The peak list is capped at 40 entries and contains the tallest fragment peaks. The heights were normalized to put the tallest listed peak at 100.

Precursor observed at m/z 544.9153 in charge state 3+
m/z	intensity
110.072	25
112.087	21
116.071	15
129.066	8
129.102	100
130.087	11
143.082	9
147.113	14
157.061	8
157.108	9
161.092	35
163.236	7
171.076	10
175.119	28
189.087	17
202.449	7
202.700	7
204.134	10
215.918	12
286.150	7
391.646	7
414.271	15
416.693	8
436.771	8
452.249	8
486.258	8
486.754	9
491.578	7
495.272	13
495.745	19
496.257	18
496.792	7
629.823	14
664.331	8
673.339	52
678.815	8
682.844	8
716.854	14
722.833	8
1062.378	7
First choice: unknown
Precursor neutral mass: 1631.724 Da

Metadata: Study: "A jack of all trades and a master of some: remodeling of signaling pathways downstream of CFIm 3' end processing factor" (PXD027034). The sample under study is from Homo sapiens. The sample: material: cultured cells (cell line). Spectra from Q Exactive HF.